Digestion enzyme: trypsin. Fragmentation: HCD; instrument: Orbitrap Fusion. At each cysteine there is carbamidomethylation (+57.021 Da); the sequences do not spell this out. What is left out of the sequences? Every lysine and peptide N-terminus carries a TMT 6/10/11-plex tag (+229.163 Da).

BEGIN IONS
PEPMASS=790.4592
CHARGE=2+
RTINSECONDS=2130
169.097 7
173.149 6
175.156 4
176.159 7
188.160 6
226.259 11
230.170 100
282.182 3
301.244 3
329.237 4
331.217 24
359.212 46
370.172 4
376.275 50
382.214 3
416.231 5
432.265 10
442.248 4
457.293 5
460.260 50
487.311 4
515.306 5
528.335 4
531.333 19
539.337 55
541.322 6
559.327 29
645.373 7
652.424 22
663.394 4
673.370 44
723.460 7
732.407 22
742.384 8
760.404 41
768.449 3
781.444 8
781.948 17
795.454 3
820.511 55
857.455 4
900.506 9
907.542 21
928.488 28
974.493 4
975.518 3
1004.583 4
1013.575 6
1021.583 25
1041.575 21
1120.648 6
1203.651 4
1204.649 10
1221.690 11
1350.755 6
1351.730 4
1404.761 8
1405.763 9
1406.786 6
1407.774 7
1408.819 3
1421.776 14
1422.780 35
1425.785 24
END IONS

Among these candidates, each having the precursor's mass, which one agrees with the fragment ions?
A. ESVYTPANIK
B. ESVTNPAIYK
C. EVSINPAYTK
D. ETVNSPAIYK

D, that is, ETVNSPAIYK. b and y ions matched in the spectrum: 4 for A, 12 for B, 4 for C and 18 for D.

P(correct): 0.99
Interpreted peaks: y1+ +K at 376.275, y2+ +Y at 539.337, y3+ +I at 652.424, y4+ +A at 723.460, y5+ +P at 820.511, y6+ +S at 907.542, y7+ +N at 1021.583, y8+ +V at 1120.648, y9+ +T at 1221.690, b1+ +E at 359.212, b2+ +T at 460.260, b3+ +V at 559.327, b4+ +N at 673.370, b5+ +S at 760.404, b6+ +P at 857.455, b7+ +A at 928.488, b8+ +I at 1041.575, b9+ +Y at 1204.649, b2-H2O+ at 442.248, b3-H2O+ at 541.322, b5-H2O+ at 742.384, a1+ at 331.217, a2+ at 432.265, a3+ at 531.333, a4+ at 645.373, a5+ at 732.407, a8+ at 1013.575, parent-H2O++ at 781.444, parent-NH3++ at 781.948, internal-PA at 169.097, internal-PAI at 282.182, internal-NSPA at 370.172, tag ion at 230.170